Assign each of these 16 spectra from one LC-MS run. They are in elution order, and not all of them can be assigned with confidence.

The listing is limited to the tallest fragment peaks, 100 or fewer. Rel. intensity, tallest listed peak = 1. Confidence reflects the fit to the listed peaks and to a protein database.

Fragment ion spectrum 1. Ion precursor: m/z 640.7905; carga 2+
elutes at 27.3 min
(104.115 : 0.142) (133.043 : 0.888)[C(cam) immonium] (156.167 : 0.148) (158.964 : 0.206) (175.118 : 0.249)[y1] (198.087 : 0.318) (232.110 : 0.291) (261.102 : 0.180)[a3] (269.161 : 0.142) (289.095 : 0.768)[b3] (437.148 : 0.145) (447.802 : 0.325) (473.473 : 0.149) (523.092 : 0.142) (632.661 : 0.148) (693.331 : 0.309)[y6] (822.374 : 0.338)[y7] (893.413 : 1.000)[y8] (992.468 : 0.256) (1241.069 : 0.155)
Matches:
- AGC(cam)VAESTAVC(cam)R (90%)

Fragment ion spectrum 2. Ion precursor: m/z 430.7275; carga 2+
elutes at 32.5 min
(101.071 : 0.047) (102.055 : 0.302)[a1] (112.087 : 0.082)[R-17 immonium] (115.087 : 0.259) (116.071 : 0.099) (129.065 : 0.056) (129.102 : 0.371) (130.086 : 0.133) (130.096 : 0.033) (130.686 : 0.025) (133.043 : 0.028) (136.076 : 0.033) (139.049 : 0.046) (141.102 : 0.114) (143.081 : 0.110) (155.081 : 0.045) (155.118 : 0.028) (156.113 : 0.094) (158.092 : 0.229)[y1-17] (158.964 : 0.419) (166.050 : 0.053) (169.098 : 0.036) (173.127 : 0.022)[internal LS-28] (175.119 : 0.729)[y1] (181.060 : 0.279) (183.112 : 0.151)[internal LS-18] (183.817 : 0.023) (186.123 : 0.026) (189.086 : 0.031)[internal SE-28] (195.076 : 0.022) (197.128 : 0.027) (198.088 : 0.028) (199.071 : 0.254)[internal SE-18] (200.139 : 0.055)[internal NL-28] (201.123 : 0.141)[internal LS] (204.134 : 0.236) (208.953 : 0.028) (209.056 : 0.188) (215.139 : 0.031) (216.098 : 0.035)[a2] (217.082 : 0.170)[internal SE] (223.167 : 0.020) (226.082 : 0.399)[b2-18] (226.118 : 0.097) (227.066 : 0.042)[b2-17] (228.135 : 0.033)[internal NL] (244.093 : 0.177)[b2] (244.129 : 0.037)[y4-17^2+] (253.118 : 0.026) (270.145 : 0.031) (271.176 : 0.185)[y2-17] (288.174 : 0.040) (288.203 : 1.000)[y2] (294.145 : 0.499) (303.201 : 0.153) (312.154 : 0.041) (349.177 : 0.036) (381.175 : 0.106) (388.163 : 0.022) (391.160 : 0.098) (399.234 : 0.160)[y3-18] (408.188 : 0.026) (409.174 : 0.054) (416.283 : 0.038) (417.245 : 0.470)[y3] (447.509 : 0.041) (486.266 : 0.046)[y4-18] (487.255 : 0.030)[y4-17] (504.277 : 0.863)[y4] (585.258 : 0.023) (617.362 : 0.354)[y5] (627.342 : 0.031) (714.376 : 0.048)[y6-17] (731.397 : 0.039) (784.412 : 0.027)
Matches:
- ENLSELR (99%)

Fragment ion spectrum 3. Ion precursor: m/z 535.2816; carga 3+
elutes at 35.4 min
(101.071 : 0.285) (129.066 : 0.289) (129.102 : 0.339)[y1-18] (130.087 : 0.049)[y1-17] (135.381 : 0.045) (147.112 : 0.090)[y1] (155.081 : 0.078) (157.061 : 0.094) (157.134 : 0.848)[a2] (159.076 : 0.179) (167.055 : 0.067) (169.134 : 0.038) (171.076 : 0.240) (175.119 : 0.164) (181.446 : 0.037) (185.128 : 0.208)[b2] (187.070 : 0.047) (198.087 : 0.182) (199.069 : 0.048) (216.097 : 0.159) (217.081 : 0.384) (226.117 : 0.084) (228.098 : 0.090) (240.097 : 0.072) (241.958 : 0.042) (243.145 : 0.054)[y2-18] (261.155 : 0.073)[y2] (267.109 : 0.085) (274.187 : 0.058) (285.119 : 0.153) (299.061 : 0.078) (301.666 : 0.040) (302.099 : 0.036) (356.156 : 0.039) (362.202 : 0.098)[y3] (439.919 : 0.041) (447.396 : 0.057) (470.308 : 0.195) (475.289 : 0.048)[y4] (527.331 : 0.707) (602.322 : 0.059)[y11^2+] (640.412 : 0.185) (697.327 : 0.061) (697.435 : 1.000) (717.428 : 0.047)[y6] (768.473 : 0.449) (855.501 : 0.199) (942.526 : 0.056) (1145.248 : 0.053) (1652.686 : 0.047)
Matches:
- ALTDADNSVNKLTNK (99%)

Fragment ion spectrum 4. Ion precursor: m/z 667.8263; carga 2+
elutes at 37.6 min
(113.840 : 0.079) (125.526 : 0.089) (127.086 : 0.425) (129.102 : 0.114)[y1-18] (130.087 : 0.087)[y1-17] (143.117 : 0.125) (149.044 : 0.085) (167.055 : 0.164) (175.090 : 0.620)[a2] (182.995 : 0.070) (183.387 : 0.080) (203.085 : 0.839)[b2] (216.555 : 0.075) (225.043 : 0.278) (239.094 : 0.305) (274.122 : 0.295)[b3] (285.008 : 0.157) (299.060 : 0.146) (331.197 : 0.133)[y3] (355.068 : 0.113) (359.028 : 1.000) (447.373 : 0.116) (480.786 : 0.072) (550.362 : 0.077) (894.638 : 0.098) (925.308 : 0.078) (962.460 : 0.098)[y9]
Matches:
- AMAVGATEC(cam)ISPK (90%)

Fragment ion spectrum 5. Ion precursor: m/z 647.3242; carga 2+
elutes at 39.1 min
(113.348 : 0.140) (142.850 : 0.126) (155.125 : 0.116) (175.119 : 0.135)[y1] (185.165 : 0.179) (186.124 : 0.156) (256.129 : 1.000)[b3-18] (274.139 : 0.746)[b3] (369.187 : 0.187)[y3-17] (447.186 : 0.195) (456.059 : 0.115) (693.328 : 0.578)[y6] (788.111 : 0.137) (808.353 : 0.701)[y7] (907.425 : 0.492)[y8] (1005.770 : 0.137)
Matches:
- SSVLVDGYSPNR (90%)

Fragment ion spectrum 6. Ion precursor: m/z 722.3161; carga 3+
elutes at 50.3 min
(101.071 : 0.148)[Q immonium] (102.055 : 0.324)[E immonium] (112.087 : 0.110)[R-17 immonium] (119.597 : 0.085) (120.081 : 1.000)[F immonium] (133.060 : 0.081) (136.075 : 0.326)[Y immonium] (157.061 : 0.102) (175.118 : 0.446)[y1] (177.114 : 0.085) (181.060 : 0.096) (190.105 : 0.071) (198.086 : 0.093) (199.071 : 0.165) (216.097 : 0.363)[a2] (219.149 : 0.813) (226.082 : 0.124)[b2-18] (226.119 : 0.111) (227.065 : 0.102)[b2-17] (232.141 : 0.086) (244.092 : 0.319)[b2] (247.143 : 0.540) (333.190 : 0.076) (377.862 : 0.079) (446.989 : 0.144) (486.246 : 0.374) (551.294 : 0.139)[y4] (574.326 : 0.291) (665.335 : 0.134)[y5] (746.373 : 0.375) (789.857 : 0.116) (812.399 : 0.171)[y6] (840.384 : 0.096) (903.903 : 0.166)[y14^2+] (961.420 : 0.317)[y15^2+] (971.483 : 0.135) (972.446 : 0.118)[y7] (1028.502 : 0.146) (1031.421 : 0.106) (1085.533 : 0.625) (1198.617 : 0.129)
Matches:
- NEDQTGRFNMC(cam)FNYNVR (90%)

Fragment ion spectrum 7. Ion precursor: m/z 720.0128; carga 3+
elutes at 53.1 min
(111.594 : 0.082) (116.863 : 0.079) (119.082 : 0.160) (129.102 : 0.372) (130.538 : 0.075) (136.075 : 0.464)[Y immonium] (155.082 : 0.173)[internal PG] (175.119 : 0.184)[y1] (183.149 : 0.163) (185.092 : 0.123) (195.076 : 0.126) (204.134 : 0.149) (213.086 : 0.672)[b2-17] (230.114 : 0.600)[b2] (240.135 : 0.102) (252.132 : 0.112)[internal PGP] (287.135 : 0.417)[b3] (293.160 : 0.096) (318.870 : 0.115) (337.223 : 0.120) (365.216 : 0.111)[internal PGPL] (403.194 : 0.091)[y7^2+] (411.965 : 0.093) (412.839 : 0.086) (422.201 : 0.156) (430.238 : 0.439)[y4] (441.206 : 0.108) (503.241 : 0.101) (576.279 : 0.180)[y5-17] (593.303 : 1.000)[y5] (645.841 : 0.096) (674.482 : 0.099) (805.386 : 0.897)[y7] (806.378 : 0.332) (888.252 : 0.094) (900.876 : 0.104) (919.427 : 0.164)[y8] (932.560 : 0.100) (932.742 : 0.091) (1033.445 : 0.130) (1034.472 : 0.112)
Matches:
- TQGYPDVPGPLNNPDYPGTR (90%)

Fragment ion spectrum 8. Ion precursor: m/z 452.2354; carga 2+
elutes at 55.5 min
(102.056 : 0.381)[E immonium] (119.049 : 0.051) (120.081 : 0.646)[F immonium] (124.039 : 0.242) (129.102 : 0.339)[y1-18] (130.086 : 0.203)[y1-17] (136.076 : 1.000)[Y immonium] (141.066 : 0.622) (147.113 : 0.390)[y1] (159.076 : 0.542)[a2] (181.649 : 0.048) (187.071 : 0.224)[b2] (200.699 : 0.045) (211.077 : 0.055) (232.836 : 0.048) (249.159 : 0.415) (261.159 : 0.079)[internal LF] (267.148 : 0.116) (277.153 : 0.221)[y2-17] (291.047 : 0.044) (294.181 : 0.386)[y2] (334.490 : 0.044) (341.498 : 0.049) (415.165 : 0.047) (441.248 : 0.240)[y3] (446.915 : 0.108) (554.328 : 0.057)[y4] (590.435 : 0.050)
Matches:
- GEYLFFK (99%)

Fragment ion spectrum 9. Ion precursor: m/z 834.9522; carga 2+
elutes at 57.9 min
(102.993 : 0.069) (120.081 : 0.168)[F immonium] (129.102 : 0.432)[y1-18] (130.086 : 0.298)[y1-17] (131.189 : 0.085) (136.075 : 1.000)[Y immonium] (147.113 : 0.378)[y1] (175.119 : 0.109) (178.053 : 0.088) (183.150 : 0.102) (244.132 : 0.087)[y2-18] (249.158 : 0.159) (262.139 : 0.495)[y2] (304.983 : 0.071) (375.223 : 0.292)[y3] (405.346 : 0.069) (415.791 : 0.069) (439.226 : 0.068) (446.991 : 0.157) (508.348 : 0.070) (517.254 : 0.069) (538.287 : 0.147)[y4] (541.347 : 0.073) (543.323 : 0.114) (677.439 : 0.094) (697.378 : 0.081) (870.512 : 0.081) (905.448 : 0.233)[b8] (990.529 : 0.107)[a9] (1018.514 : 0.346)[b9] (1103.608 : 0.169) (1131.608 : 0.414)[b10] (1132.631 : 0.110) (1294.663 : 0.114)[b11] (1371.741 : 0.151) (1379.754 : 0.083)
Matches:
- AFSDRNTLIIYLDK (90%)

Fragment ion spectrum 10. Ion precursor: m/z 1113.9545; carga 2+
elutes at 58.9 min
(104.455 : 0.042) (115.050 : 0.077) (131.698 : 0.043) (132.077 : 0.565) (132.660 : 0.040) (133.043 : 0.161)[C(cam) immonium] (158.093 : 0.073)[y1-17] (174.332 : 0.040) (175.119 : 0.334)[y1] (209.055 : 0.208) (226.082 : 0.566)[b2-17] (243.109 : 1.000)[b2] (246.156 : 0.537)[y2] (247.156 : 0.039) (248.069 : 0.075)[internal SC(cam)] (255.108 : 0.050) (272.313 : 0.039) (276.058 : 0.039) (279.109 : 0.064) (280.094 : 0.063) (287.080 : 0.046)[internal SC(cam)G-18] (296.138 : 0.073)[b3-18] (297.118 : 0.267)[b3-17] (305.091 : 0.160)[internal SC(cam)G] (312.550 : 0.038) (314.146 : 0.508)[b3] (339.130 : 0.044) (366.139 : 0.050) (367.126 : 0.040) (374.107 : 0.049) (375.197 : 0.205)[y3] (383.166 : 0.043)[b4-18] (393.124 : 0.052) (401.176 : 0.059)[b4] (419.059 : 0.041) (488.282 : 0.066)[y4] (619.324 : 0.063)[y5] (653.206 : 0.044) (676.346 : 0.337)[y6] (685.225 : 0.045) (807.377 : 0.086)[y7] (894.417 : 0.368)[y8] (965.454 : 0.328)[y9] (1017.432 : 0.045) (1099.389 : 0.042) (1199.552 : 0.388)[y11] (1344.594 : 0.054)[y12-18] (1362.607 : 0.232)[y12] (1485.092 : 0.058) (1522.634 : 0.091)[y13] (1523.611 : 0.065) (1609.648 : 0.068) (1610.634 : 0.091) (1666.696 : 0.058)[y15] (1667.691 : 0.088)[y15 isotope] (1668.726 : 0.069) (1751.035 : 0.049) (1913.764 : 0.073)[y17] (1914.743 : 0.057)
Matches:
- NQASC(cam)GSC(cam)YSFASMGMLEAR (99%)

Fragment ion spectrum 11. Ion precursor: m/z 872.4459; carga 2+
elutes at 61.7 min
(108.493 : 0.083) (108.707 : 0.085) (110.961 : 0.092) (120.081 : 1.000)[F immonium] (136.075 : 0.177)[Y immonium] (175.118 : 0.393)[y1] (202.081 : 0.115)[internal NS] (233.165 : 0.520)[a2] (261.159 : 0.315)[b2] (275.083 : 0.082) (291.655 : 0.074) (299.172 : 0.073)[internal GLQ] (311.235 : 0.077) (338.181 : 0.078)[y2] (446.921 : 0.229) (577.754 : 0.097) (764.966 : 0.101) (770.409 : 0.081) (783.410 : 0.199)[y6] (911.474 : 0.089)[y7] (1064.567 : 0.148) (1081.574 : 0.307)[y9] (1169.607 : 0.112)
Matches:
- FLNSNSGLQGLQFYR (90%)

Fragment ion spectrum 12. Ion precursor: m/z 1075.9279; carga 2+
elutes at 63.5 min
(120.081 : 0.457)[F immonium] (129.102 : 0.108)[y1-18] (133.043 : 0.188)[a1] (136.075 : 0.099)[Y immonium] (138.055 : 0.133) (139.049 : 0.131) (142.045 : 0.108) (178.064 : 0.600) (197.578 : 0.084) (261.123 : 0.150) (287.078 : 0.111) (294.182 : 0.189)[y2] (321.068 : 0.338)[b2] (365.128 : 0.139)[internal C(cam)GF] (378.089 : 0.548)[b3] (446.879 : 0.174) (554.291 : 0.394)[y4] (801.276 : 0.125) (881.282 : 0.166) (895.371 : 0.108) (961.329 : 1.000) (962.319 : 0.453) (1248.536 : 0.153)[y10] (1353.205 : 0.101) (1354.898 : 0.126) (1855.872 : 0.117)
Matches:
- C(cam)C(cam)GFTNYTDFEDSPYFK (90%)

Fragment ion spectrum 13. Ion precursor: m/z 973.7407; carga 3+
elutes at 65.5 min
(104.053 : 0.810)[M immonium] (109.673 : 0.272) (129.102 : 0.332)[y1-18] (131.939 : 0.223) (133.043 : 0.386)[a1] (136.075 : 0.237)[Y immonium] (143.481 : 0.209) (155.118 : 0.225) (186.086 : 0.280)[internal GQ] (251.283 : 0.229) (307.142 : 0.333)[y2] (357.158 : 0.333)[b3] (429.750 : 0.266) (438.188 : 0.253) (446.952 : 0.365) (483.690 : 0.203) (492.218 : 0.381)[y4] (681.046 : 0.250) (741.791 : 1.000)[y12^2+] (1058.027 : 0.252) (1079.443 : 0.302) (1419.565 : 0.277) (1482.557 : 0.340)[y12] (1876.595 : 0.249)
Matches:
- C(cam)PVTYGQC(cam)LMLNPPNFC(cam)EMDGQC(cam)K (60%)
- none of these (40%)

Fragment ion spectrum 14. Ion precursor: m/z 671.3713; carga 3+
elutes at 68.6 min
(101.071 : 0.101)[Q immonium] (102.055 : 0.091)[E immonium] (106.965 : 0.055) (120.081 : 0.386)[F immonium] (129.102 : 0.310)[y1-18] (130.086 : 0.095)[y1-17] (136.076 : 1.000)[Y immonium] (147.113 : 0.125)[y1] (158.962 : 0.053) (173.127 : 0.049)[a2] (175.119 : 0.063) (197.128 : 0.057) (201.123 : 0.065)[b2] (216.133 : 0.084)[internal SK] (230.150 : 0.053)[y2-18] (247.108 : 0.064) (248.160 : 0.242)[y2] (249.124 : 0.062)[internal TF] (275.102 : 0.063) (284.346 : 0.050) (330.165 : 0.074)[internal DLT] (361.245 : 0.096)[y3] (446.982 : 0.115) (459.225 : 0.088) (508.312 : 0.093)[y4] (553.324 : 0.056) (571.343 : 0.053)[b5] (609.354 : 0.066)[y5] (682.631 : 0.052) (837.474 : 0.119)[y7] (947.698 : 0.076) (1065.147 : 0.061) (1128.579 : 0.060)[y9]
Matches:
- LSKELLAEYQDLTFLTK (99%)

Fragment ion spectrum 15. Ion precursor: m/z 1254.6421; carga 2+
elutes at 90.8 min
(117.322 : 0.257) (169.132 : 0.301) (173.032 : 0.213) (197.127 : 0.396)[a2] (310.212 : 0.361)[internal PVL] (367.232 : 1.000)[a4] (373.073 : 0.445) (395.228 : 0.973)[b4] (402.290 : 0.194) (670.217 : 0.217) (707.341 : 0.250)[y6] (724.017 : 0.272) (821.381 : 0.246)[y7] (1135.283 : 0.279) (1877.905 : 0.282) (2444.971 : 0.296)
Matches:
- (pyro)-QIGLYPVLVIDSSGYVNPNYTGR (60%)
- none of these (40%)

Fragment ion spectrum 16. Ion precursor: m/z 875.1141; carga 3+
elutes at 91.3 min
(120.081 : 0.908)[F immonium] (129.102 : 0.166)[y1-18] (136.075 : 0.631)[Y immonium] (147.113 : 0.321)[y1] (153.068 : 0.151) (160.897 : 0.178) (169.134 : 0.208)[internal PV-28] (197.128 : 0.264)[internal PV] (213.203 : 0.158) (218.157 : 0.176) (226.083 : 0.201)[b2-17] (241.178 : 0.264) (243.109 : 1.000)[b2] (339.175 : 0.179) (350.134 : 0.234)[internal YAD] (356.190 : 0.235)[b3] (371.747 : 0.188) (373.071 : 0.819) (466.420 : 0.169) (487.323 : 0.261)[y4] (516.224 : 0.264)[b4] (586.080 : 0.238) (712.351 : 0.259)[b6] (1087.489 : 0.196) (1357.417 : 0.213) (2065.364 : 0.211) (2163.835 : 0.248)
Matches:
- NQLC(cam)PVIEASFNGMYADLLQLVK (90%)

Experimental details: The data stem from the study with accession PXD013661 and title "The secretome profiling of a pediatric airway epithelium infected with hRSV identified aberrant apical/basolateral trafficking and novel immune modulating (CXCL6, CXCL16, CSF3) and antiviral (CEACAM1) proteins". Taxonomy: Homo sapiens. Secretome of well-differentiated pediatric bronchial epithelial cultures was profiled after hRSV infection or mock infection. Apical and basolateral secretions were collected at 96 hours post-infection from cultures of three donors and compared by label-free proteomics. Experimental condition: material: well-differentiated pediatric bronchial epithelial cell culture secretome; time: 96 hours post-infection. Peptides were produced with trypsin as the protease. Which instrument and fragmentation? Q Exactive and HCD.